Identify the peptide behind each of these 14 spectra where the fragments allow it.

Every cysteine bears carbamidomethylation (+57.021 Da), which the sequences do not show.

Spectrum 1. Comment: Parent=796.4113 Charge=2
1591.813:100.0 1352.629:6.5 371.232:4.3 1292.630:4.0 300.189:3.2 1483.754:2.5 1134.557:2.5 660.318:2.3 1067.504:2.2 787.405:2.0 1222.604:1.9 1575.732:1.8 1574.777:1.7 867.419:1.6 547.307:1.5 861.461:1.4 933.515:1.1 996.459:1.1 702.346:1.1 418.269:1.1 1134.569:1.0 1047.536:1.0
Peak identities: y4 = 418.269; y5 +E = 547.307; y8 +SNI = 861.461; y10 +DA = 1047.536; y11 +S = 1134.569; y13 +AS = 1292.630; b2 +K[Lactyl]V = 300.189; b3 +A = 371.232; b6 +SSD = 660.318; precursor-H2O²⁺ = 787.405; precursor = 1591.813
Call: K[Lactyl]VASSDASNIEASIK
Certainty: 40%

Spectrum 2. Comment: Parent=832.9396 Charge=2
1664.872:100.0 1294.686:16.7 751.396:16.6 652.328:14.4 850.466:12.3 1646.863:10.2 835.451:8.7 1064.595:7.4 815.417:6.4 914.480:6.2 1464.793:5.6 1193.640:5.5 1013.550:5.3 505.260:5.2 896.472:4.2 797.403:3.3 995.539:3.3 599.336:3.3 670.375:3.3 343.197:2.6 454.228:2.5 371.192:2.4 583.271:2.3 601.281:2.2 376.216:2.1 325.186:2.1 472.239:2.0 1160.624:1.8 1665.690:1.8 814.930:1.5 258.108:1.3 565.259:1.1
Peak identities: y3 +QTK = 376.216; y4 +E = 505.260; y5 +F = 652.328; y6 +V = 751.396; y7 +V = 850.466; y8 +K[hydroxyisobutyryl] = 1064.595; y9 +E = 1193.640; y10 +T = 1294.686; y12 +GI = 1464.793; b3 +EAG = 258.108; b4 +I = 371.192; b5 +T = 472.239; b6 +E = 601.281; b7 +K[hydroxyisobutyryl] = 815.417; b8 +V = 914.480; b9 +V = 1013.550; b10 +F = 1160.624; b5-H2O = 454.228; b6-H2O = 583.271; b7-H2O = 797.403; b8-H2O = 896.472; b9-H2O = 995.539; a4 = 343.197; precursor = 1664.872
Call: EAGITEK[hydroxyisobutyryl]VVFEQTK
Certainty: 90%
Bond coverage: 10 of 13

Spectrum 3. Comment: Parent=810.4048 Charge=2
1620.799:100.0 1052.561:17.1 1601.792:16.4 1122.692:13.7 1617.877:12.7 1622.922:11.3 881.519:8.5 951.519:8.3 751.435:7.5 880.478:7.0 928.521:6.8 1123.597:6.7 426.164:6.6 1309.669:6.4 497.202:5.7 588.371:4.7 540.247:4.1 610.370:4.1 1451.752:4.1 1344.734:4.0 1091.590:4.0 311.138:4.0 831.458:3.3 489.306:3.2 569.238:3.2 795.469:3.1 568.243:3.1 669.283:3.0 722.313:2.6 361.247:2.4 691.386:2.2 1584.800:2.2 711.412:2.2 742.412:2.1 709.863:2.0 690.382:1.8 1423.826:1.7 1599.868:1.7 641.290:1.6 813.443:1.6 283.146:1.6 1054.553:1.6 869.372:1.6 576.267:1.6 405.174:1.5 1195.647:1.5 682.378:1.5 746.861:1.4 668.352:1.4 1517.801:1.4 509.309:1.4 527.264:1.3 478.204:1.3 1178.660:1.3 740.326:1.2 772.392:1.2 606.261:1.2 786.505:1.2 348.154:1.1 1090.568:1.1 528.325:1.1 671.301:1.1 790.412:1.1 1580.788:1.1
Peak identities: y2 +K[hydroxyisobutyryl]K = 361.247; y3 +Q = 489.306; y4 +V = 588.371; y5 +Y = 751.435; y6 +E = 880.478; y7 +A = 951.519; y8 +T = 1052.561; y9 +A = 1123.597; y11 +DA = 1309.669; b2 +YF = 311.138; b3 +D = 426.164; b4 +A = 497.202; b5 +A = 568.243; b6 +T = 669.283; b7 +A = 740.326; b8 +E = 869.372; b7-H2O = 722.313; a2 = 283.146; a5 = 540.247; a6 = 641.290; int FDAA = 405.174
Call: YFDAATAEYVQK[hydroxyisobutyryl]K
Certainty: 90%
Bond coverage: 10 of 12

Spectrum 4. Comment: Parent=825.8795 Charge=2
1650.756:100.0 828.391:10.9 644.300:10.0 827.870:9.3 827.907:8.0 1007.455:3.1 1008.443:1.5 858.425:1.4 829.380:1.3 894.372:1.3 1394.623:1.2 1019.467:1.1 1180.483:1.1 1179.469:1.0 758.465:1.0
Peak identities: y10 = 1180.483; precursor = 1650.756
Call: K[hydroxyisobutyryl]QKPCSDM[Oxidation]GDVQR
Certainty: 35%
Other candidates: KQK[hydroxyisobutyryl]PCSDM[Oxidation]GDVQR (5%)
These differ only in where the modification sits.

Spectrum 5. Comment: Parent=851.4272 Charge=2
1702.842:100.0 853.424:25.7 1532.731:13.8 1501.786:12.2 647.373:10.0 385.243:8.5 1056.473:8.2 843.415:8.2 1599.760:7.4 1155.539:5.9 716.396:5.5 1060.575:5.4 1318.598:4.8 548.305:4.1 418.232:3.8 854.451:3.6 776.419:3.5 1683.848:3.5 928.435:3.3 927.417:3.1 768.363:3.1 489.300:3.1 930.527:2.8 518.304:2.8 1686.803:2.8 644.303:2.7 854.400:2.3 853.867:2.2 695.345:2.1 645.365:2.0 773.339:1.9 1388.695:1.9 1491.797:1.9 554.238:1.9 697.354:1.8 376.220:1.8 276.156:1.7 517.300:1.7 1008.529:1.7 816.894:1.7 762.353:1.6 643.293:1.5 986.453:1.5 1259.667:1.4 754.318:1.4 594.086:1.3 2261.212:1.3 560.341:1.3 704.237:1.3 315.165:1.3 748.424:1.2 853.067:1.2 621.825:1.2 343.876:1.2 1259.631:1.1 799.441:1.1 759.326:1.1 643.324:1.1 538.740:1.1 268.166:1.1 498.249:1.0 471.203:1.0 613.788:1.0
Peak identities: y2 +EK = 276.156; y4 +AA = 418.232; y5 +V = 517.300; y6 +Q = 645.365; y7 +A = 716.396; y8 +K[hydroxyisobutyryl] = 930.527; y12 = 1388.695; y13 +L = 1501.786; b6 = 643.293; y11-NH3²⁺ = 621.825; b7-H2O = 754.318
Call: EALEEAEK[hydroxyisobutyryl]AQVAAEK
Certainty: 40%

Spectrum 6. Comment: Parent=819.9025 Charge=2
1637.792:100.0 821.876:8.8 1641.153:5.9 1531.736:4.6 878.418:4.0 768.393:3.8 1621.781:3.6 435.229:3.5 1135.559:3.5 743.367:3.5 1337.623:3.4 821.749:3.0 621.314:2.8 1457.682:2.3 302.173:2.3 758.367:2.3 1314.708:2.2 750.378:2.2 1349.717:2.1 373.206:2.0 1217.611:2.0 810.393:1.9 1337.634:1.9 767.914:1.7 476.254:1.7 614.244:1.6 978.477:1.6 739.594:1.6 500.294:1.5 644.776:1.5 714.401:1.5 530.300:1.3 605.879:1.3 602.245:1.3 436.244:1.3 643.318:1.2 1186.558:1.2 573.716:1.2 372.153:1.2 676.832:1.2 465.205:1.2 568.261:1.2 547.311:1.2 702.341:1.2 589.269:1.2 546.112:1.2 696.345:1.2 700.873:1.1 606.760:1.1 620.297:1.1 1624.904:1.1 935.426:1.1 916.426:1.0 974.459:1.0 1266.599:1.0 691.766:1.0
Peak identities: y3 +PYR = 435.229; y4 +W = 621.314; y6 +EQ = 878.418; y9 +TGV = 1135.559; y10 +M = 1266.599; y11 +A = 1337.634; b2 +SK[hydroxyisobutyryl] = 302.173; b3 +A = 373.206; b7-H2O = 743.367; b10-H2O = 1186.558
Call: SK[hydroxyisobutyryl]AMTGVEQWPYR
Certainty: 40%

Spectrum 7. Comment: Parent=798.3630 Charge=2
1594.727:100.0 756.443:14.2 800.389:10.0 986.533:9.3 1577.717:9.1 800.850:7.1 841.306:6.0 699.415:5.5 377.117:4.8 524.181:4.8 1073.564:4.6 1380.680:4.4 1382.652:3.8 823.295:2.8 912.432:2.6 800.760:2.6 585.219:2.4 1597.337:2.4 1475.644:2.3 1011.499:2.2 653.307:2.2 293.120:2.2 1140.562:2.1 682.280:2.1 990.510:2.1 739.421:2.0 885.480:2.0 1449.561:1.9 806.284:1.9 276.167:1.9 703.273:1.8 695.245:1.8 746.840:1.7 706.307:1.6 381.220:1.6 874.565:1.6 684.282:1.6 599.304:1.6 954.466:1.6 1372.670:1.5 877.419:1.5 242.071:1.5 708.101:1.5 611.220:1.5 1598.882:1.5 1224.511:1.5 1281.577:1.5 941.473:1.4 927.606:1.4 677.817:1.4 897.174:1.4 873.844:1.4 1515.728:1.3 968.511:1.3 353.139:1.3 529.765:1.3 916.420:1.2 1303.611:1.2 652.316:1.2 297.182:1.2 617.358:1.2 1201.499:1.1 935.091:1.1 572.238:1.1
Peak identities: y7 = 912.432; y8 +V = 1011.499; y9 +E = 1140.562; y10 +Y = 1303.611; y10²⁺ = 652.316; b4 = 585.219; b5 +V = 684.282; b11²⁺ = 682.280
Call: YEYEVDKDFSSK[hydroxyisobutyryl]
Certainty: 30%
Other candidates: YEYEVDK[hydroxyisobutyryl]DFSSK (10%)
These differ only in where the modification sits.

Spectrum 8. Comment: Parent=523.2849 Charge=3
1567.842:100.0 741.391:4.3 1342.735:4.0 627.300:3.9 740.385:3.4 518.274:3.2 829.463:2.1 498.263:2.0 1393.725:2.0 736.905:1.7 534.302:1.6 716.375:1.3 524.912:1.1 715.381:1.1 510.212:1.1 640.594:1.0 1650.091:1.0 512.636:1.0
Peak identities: y3 +WHR = 498.263; y4 +E = 627.300; y5 +L = 740.385; y7²⁺ +K[hydroxyisobutyryl]L = 534.302; y9 +FQ = 1342.735; b5 = 715.381; b10 = 1393.725; precursor = 1567.842
Call: PQFQK[hydroxyisobutyryl]LLEWHR
Certainty: 40%

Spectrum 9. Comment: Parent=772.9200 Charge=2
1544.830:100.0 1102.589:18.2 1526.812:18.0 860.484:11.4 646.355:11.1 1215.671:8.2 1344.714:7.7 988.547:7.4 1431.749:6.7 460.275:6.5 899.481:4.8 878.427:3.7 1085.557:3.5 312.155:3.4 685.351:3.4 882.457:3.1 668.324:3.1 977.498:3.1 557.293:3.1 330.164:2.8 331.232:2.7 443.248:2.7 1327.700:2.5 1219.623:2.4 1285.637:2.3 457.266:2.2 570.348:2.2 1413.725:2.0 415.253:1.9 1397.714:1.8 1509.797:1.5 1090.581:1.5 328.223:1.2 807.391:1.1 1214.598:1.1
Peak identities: y3 +ALK = 331.232; y4 +E = 460.275; y5 +W = 646.355; y6 +K[hydroxyisobutyryl] = 860.484; y7 +Q = 988.547; y8 +N = 1102.589; y9 +L = 1215.671; y10 +E = 1344.714; y11 +S = 1431.749; b3 +LSE = 330.164; b4 +L = 443.248; b5 +N = 557.293; b6 +Q = 685.351; b7 +K[hydroxyisobutyryl] = 899.481; b8 +W = 1085.557; b9 +E = 1214.598; b10 +A = 1285.637; y10-NH3 = 1327.700; y11-H2O = 1413.725; b3-H2O = 312.155; b6-NH3 = 668.324; b7-NH3 = 882.457; a4 = 415.253; precursor = 1544.830
Call: LSELNQK[hydroxyisobutyryl]WEALK
Certainty: 90%
Bond coverage: 10 of 11

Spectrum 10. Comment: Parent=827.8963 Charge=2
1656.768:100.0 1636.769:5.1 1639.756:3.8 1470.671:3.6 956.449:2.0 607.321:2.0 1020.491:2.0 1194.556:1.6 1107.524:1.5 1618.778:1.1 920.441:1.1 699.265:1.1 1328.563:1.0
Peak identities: y8 = 1020.491; y9 +S = 1107.524; y10 +S = 1194.556; y12 +FE = 1470.671
Call: ALFESSTNNNK[hydroxyisobutyryl]DTK
Certainty: 35%
Other candidates: ALFESSTNNNKDTK[hydroxyisobutyryl] (5%)
These differ only in where the modification sits.

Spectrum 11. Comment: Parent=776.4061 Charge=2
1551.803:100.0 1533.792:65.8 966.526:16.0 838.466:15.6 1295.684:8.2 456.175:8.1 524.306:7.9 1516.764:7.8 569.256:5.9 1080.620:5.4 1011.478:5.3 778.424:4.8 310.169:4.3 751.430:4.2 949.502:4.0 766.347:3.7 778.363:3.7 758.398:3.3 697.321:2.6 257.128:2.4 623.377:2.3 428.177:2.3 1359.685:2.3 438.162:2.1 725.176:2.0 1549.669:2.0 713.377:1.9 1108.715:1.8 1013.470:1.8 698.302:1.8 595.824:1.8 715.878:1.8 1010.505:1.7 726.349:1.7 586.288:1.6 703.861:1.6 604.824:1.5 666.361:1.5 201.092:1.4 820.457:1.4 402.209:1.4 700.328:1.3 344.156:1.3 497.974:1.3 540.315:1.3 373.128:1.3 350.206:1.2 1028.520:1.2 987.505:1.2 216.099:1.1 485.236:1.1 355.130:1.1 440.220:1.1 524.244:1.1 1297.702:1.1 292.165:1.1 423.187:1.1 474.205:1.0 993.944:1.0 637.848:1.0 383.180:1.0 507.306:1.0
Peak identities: y3 +K[hydroxyisobutyryl]YK = 524.306; y4 +V = 623.377; y5 +Q = 751.430; y6 +S = 838.466; y7 +Q = 966.526; y8²⁺ +L = 540.315; y9²⁺ +E = 604.824; y10 +S = 1295.684; b2 +QQ = 257.128; b3 +S = 344.156; b5 +EL = 586.288; b9 = 1028.520; y2-H2O = 292.165; y6-H2O = 820.457; y7-NH3 = 949.502; y9-H2O²⁺ = 595.824; y11-NH3²⁺ = 703.861; b4-NH3 = 456.175; b5-NH3 = 569.256; b6-NH3 = 697.321; b9-H2O = 1010.505; b9-NH3 = 1011.478; precursor = 1551.803
Call: QQSELQSQVK[hydroxyisobutyryl]YK
Certainty: 75%
Other candidates: QQSELQSQVKYK[hydroxyisobutyryl] (10%)
These differ only in where the modification sits.

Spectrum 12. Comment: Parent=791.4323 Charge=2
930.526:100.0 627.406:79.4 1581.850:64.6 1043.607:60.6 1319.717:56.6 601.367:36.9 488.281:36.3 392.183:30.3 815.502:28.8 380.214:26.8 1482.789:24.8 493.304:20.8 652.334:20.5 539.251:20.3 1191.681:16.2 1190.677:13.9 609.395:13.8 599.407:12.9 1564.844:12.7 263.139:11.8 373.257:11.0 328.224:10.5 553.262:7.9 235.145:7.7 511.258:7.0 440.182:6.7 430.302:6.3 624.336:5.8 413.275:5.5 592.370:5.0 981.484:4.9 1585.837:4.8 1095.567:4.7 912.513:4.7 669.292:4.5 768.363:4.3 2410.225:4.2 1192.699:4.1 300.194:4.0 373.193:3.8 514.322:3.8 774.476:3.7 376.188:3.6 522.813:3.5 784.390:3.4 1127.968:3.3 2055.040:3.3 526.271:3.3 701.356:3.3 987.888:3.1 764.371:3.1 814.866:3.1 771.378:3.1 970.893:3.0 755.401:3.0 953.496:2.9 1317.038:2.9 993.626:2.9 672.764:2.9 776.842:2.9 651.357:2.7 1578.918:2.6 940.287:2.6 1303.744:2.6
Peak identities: y3 +VVR = 373.257; y4 +D = 488.281; y5 +L = 601.367; y6 +K[hydroxyisobutyryl] = 815.502; y7 +D = 930.526; y8 +L = 1043.607; y9 +F = 1190.677; y10 +E = 1319.717; y11 +Y = 1482.789; b2 +VY = 263.139; b3 +E = 392.183; b4 +F = 539.251; b5 +L = 652.334; b7 +DK[hydroxyisobutyryl] = 981.484; y7-H2O = 912.513; y10-H2O²⁺ = 651.357; a2 = 235.145; a4 = 511.258; a5 = 624.336; a7 = 953.496; precursor = 1581.850; int K[hydroxyisobutyryl]L = 328.224; int FLD = 376.188; int YEF = 440.182; int YEFL = 553.262; y9 isotope = 1191.681
Call: VYEFLDK[hydroxyisobutyryl]LDVVR
Certainty: 90%
Bond coverage: 9 of 11

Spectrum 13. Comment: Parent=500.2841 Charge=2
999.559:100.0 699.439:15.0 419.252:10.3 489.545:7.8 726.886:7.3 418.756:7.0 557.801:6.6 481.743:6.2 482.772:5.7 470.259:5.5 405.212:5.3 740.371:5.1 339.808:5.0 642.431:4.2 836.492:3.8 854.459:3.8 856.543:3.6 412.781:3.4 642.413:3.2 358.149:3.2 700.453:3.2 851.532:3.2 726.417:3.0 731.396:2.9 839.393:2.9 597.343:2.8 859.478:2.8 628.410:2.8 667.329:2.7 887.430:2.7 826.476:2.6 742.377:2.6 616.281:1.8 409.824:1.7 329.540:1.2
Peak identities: y5 = 642.413; y6 +G = 699.439; y7 +H = 836.492; y7²⁺ = 418.756; b3 +YHG = 358.149; b6 +PK[hydroxyisobutyryl]A = 740.371; precursor = 999.559
Call: YHGPK[hydroxyisobutyryl]ALK
Certainty: 35%

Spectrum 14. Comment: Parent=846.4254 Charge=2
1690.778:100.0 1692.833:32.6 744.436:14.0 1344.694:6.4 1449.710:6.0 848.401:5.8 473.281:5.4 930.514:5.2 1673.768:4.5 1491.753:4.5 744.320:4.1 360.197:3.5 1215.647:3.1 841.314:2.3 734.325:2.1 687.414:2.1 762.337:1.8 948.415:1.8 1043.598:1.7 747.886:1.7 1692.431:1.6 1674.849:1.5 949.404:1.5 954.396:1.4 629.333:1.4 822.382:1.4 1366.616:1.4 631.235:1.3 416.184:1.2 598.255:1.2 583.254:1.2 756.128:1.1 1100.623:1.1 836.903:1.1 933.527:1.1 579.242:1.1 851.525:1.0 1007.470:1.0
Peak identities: y3 +NAR = 360.197; y4 +I = 473.281; y5 +K[hydroxyisobutyryl] = 687.414; y6 +G = 744.436; y7 +W = 930.514; y8 +L = 1043.598; y9 +G = 1100.623; y10 +N[Deamidated] = 1215.647; y11 +E = 1344.694; y12 +F = 1491.753; b7 = 762.337; b8 +W = 948.415; b6-H2O = 631.235; b7-H2O = 744.320
Call: EAFEN[Deamidated]GLWGK[hydroxyisobutyryl]INAR
Certainty: 90%
Bond coverage: 10 of 13

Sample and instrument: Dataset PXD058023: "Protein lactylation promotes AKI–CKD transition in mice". Taxonomy: Mus musculus. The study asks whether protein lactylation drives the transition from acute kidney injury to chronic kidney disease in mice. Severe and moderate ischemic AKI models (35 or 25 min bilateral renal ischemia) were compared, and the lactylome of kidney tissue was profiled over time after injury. The proteins underwent trypsin digestion. The data come from timsTOF Pro. Multiply charged fragments may be listed at their singly charged m/z, since the data were charge-deconvoluted.